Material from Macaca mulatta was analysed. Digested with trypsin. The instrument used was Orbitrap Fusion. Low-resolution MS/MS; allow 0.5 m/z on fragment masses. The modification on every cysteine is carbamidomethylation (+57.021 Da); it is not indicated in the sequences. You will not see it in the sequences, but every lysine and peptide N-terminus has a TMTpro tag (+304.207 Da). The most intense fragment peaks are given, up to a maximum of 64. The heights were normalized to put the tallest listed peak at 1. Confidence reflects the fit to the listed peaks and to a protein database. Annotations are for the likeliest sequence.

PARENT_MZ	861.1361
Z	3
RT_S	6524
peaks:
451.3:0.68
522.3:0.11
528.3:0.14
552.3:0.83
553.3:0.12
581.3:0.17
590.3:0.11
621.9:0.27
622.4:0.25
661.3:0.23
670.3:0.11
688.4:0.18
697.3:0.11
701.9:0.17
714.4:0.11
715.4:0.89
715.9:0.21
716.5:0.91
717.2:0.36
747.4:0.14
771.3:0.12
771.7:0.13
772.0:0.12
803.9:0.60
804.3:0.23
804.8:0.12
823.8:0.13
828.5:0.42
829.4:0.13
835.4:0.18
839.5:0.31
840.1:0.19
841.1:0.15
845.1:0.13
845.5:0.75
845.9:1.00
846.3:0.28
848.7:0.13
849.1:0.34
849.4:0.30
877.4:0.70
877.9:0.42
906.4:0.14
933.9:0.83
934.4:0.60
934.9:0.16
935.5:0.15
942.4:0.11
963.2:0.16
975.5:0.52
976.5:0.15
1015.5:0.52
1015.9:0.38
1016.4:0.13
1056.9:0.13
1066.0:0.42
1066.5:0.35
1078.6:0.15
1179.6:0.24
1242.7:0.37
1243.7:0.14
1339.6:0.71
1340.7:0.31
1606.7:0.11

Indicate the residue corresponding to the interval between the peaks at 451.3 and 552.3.
The gap comes to 101.0. The residue that fits is threonine (T), residue mass 101.0.

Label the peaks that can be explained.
{"y1 +K": 451.3, "y2 +T": 552.3, "y3 +Y": 715.4, "y4 +L": 828.5, "y5 +F": 975.5, "y8 +PGL": 1242.7, "y8^2+": 621.9, "y9^2+ +C": 701.9, "y12^2+ +GET": 845.9, "b4": 688.4, "b5 +F": 835.4, "b8 +GGE": 1078.6, "b9 +T": 1179.6, "b9^2+": 590.3, "b10 +C": 1339.6, "b12^2+ +PG": 747.4, "b13 +L": 1606.7, "b13^2+": 803.9, "b14^2+ +F": 877.4, "b15^2+ +L": 933.9, "b16^2+ +Y": 1015.5, "b17^2+ +T": 1066.0, "y3-H2O": 697.3, "b9-H2O^2+": 581.3, "b10-H2O^2+": 661.3, "b10^2+ or b4-H2O": 670.3, "y2 iso1": 553.3, "y4 iso1": 829.4, "y5 iso1": 976.5, "y8 iso1": 1243.7, "b10 iso1": 1340.7}

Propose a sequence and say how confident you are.
1) GVLNFGGETCPGLFLYTK (prob. 99%)

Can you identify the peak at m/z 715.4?
The ion observed at m/z 715.4 is y3. It represents the last 3 residues (YTK), charge 1+.

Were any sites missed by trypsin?
No, none.